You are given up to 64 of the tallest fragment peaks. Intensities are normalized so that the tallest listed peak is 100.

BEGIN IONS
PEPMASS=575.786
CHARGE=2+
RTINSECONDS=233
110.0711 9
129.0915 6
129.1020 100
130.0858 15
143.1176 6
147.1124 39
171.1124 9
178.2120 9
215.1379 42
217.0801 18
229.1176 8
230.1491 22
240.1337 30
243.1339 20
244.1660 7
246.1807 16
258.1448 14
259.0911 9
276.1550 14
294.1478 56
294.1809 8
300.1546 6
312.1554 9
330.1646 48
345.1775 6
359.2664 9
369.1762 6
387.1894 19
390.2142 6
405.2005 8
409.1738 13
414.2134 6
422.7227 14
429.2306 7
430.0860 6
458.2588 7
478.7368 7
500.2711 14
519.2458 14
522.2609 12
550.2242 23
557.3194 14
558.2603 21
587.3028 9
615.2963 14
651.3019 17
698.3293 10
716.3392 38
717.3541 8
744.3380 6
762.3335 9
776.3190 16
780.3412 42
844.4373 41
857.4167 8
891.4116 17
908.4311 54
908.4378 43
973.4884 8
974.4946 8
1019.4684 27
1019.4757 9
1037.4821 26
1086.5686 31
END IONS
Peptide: IEKEELDM[Oxidation]K (almost certain)
Modifications: oxidation on M8
Calculated monoisotopic mass: 1149.5587 Da
Intensity explained: 55%
Measured neutral mass: 1149.557 Da
Order not fixed by the main ion series: none
Fragment annotation:
m/z 129.1020: y_1-H2O
m/z 130.0858: y_1-NH3
m/z 147.1124: y_1
m/z 215.1379: a_2
m/z 230.1491: y_2-CH4SO
m/z 243.1339: b_2
m/z 294.1478: y_2
m/z 345.1775: y_3-CH4SO
m/z 369.1762: int EKE-H2O
m/z 387.1894: int EKE
m/z 409.1738: y_3
m/z 458.2588: y_4-CH4SO
m/z 500.2711: b_4
m/z 519.2458: y_8^2
m/z 522.2609: y_4
m/z 587.3028: y_5-CH4SO
m/z 651.3019: y_5
m/z 762.3335: y_6-H2O
m/z 780.3412: y_6
m/z 844.4373: y_7-CH4SO
m/z 857.4167: b_7
m/z 891.4116: y_7-NH3
m/z 908.4378: y_7
m/z 973.4884: y_8-CH4SO
m/z 974.4946: y_8-CH4SO+i
m/z 1019.4684: y_8-H2O
m/z 1037.4821: y_8

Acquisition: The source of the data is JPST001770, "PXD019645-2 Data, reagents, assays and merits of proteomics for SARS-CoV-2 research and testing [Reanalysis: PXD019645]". Enzymatic digestion was performed using trypsin. The mass spectrometer was Orbitrap Fusion Lumos.